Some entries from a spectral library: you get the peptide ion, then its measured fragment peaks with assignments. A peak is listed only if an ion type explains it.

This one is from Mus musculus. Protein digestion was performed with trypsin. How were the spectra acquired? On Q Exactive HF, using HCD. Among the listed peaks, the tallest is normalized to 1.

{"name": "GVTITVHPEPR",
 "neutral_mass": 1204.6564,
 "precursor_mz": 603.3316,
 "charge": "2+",
 "ms2": {"129.102": [1.00, "a2"], "157.097": [0.11, "b2"], "158.092": [0.08, "y1-17"], "175.118": [0.40, "y1"], "240.133": [0.13, "b3-18"], "258.143": [0.22, "b3"], "272.170": [0.25, "y2"], "498.265": [0.29, "y4"], "525.289": [0.08, "y9^2"], "635.324": [0.25, "y5"], "734.393": [0.12, "y6"], "835.440": [0.32, "y7"], "948.526": [0.09, "y8"], "1049.571": [0.09, "y9"]}}
Estimated confidence: very high, 99%

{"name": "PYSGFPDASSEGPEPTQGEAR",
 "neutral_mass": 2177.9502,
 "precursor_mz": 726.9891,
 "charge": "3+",
 "ms2": {"120.080": [0.08, "immonium F"], "127.086": [0.10, "internal GP-28"], "136.075": [0.18, "immonium Y"], "155.081": [0.13, "internal GP"], "171.112": [0.07, "internal PT-28"], "175.118": [0.19, "y1"], "199.107": [0.17, "internal PT"], "213.086": [0.09, "internal PD"], "217.081": [0.07, "internal SE"], "227.101": [0.20, "internal PE"], "233.127": [0.12, "a2"], "246.155": [0.13, "y2"], "261.122": [0.08, "b2"], "284.122": [0.20, "internal PDA"], "348.154": [0.07, "b3"], "379.692": [0.26, "y7^2"], "405.175": [0.06, "b4"], "432.218": [0.18, "y4"], "492.739": [0.09, "y9^2"], "524.248": [0.17, "a5"], "552.245": [0.18, "b5"], "560.277": [0.10, "y5"], "661.326": [0.13, "y6"], "758.377": [1.00, "y7"], "764.323": [0.12, "b7"], "835.357": [0.06, "b8"], "869.405": [0.07, "y8-18"], "887.421": [0.09, "y8"], "984.470": [0.30, "y9"], "1041.491": [0.23, "y10"], "1170.538": [0.06, "y11"]}}
Estimated confidence: very high, 99%

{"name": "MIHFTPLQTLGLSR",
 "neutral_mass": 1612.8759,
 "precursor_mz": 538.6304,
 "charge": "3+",
 "ms2": {"120.080": [0.36, "immonium F"], "143.117": [0.14, "internal LG-28"], "158.092": [0.06, "y1-17"], "171.112": [0.08, "internal LG"], "173.128": [0.09, "internal LS-28"], "175.118": [0.22, "y1"], "183.112": [0.05, "internal LS-18"], "183.148": [0.14, "internal PL-28"], "187.143": [0.17, "internal TL-28"], "197.128": [0.05, "internal TL-18"], "201.122": [0.55, "internal LS"], "211.143": [0.06, "internal PL"], "212.102": [0.08, "internal QT-18"], "215.138": [0.14, "internal TL"], "217.136": [0.10, "a2"], "230.111": [0.05, "internal QT"], "245.122": [0.09, "y2-17"], "258.143": [0.05, "internal GLS"], "262.149": [0.08, "y2"], "285.133": [0.09, "internal HF"], "339.202": [0.05, "internal PLQ"], "355.177": [0.10, "b6-18^2"], "364.182": [0.24, "b6^2"], "375.234": [0.08, "y3"], "378.720": [0.07, "y7-18^2"], "382.189": [0.24, "b3"], "386.181": [0.09, "internal HFT"], "415.228": [0.05, "y4-17"], "432.255": [1.00, "y4"], "529.257": [0.13, "b4"], "545.339": [0.33, "y5"], "612.296": [0.09, "b5-18"], "630.304": [0.41, "b5"], "646.386": [0.60, "y6"], "727.358": [0.07, "b6"], "756.433": [0.11, "y7-18"], "757.421": [0.16, "y7-17"], "774.445": [0.22, "y7"], "840.441": [0.16, "b7"], "968.495": [0.05, "b8"], "1051.532": [0.05, "b9-18"]}}
Estimated confidence: very high, 99%